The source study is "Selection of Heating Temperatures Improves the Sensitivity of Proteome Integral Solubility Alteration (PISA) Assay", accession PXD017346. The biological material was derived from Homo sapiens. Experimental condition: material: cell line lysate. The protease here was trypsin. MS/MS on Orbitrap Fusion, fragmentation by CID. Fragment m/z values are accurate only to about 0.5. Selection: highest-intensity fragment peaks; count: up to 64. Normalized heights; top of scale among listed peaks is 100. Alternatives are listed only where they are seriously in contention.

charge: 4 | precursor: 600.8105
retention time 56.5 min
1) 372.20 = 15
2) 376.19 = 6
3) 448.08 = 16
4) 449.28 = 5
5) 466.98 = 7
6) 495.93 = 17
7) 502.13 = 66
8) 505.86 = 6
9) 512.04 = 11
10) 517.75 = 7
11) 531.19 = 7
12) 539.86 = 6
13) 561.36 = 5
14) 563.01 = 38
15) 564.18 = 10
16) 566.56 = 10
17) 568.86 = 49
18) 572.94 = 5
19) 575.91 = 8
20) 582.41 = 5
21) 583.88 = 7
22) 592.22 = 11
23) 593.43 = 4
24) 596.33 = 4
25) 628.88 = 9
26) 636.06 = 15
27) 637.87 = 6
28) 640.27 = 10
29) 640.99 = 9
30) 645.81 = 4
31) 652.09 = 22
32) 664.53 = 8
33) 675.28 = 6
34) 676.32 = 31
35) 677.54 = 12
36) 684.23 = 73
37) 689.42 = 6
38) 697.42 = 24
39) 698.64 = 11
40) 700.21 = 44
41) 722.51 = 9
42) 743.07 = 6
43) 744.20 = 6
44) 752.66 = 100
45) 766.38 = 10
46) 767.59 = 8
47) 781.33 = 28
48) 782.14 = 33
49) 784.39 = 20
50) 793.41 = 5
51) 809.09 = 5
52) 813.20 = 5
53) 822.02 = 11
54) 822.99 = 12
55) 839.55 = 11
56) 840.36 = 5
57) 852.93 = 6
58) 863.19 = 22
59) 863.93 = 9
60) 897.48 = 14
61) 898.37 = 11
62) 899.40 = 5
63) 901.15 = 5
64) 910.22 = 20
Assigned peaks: nothing assigned
Best hit: no confident match
Measured neutral mass: 2399.213 Da